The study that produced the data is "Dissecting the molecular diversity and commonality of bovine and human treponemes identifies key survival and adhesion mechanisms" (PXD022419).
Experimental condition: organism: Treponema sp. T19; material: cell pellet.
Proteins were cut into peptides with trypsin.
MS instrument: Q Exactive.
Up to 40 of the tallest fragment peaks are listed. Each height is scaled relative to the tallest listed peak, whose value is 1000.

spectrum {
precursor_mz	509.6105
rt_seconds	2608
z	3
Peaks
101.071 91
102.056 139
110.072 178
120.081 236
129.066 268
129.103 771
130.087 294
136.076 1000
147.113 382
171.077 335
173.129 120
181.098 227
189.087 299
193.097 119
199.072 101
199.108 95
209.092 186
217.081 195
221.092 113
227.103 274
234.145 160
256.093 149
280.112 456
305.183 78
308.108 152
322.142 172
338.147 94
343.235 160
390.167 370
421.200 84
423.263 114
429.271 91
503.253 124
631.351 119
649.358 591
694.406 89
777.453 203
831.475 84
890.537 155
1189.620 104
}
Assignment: TDTGYVIKPEYLK [99%]
Mods: none; Molecular formula: C71H111N15O22; Precursor error: +4.5 ppm; Intensity explained: 56%; Bonds covered: 6 of 12; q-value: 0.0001; Order not shown by the fragments: T1-D2, T3-V6, P9-E10, Y11-L12
Assigned peaks: 102.056 is E immonium | 129.103 is y1-H2O | 130.087 is y1-NH3 | 136.076 is Y immonium | 147.113 is y1 | 189.087 is a2 | 199.072 is b2-H2O | 217.081 is b2 | 322.142 is internal TGY | 390.167 is internal PEY | 423.263 is y3 | 503.253 is internal PEYL | 631.351 is y5-H2O | 649.358 is y5 | 777.453 is y6 | 890.537 is y7